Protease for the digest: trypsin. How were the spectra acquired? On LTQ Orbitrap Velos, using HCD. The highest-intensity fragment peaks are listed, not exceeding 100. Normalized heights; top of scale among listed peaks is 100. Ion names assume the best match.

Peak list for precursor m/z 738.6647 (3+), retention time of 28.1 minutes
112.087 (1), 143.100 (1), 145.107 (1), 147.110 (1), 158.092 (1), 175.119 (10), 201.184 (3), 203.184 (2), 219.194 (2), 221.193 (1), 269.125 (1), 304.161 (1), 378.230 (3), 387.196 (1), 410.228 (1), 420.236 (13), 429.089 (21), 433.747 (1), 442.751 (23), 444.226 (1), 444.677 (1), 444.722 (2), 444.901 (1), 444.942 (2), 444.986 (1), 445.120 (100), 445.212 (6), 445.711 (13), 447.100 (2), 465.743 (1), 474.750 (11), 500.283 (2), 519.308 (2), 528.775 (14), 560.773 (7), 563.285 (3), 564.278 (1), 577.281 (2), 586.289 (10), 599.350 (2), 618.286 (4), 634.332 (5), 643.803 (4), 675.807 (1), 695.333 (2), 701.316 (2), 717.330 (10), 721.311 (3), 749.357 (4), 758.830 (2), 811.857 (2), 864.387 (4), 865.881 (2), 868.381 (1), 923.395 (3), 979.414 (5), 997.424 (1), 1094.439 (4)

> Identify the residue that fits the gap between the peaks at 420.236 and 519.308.
Observed difference: 99.072. Matching residue: valine (V). Residue mass: 99.068.

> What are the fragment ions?
y1 (175.119); y2 (304.161); y4 (564.278); y6++ (410.228); y7++ (474.750); y9++ (560.773); y10++ (618.286); y11++ (675.807); b1 (420.236); b2 (519.308); b3 (634.332); b4 (749.357); b5 (864.387); b6 (979.414); b7 (1094.439); y1-NH3 (158.092); y3-CH4SO (387.196); y4-CH4SO (500.283); y5-CH4SO (599.350); y6-CH4SO++ (378.230); y7-CH4SO++ (442.751); y7-H2O++ (465.743); y9-CH4SO++ (528.775); y10-CH4SO++ (586.289); y11-CH4SO++ (643.803); parent-CH4SO+++ (717.330); immonium R-NH3 (112.087)

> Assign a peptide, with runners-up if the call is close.
(itraq8)-DVDDDDDGDERVLM(ox)ER
Conf.: 99%
Not ruled out: none

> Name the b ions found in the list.
b1, b2, b3, b4, b5, b6 and b7.

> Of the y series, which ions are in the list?
y1, y2, y4, y6, y7, y9, y10 and y11.

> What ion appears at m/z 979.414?
The signal at m/z 979.414 corresponds to b6, namely the first 6 residues (DVDDDD), charge 1+.